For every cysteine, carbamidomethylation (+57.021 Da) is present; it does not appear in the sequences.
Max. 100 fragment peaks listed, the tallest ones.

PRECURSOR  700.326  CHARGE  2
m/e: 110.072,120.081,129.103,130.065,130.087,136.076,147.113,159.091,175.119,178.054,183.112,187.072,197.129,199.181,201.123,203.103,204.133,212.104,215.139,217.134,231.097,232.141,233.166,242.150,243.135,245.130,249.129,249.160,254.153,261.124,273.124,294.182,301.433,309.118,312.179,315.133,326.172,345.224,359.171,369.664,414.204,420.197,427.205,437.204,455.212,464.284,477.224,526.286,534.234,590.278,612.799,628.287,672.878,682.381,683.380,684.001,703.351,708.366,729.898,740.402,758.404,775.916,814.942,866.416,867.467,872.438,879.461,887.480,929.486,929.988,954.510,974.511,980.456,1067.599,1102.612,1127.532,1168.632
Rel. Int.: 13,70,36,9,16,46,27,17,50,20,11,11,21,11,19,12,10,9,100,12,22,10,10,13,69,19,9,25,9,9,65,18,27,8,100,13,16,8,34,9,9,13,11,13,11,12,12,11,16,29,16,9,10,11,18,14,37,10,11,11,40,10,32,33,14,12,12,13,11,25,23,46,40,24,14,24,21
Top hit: (+27.99)-FPFNYIYDHR 85%
Modifications: formylation on the N-terminus
Calculated mass: 1398.6357 Da
Explained intensity: 37%
Backbone bonds with an ion: 9 of 9
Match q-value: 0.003
Source protein: Leukocyte elastase inhibitor isoform X1 (serpinb1, A0AC58I2K6)
Protein positions: 204-213
Neutral mass: 1398.637 Da
Assigned peaks: y2 (312.179); immonium F (120.081); b2 (273.124); y1 (175.119); immonium Y (136.076); y7 (980.456); y5 (703.351); internal PFN (359.171); y6 (866.416); y4 (590.278); y8 (1127.532); a2 (245.130); y9²⁺ (612.799); b4 (534.234); b3 (420.197); immonium H (110.072); y3 (427.205)

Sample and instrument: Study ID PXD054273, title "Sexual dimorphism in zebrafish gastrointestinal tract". Sample species: Danio rerio. Conditions of this sample: material: gastrointestinal tract. The proteins underwent trypsin digestion. Precursors were fragmented using HCD; instrument: Q Exactive HF.